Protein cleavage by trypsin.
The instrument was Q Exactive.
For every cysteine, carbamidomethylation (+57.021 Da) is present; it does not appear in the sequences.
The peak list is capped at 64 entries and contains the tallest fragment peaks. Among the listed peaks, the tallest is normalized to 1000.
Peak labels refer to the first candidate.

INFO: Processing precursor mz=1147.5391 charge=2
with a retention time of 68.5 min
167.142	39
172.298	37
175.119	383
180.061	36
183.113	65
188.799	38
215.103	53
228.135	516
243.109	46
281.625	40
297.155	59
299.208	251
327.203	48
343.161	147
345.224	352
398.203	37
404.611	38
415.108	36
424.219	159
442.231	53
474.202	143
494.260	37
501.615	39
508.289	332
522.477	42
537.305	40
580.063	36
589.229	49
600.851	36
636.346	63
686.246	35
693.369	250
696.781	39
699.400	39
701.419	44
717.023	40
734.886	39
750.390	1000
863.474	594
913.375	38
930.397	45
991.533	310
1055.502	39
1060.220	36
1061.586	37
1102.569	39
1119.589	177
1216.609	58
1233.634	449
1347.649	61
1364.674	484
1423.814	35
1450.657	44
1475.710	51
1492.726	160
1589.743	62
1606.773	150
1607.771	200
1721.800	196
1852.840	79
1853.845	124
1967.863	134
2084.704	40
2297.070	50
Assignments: [(175.12, "y_1 +R"), (345.22, "y_3 +GI"), (508.29, "y_4 +Y"), (636.35, "y_5 +Q"), (693.37, "y_6 +G"), (750.39, "y_7 +G"), (863.47, "y_8 +L"), (991.53, "y_9 +Q"), (1119.59, "y_10 +Q"), (1233.63, "y_11 +N"), (1364.67, "y_12 +M"), (1492.73, "y_13 +Q"), (1606.77, "y_14 +N"), (1721.80, "y_15 +D"), (1852.84, "y_16 +M"), (1967.86, "y_17 +D"), (228.14, "b_3 +VGA"), (327.20, "b_4 +V"), (442.23, "b_5 +D"), (930.40, "b_9"), (1102.57, "y_10-17"), (1216.61, "y_11-17"), (1347.65, "y_12-17"), (1475.71, "y_13-17"), (1589.74, "y_14-17"), (424.22, "b_5-18"), (913.38, "b_9-17"), (299.21, "a_4"), (215.10, "VD internal"), (243.11, "NQ internal"), (343.16, "GAVD internal"), (1607.77, "y_14+i"), (1853.85, "y_16+i")]
Candidate: VGAVDMDNQMNQQLGGQYGIR 0.99
PTMs: none
Formula: C94H152N30O33S2
Calculated mass: 2293.0579 Da
Precursor error: +2.5 ppm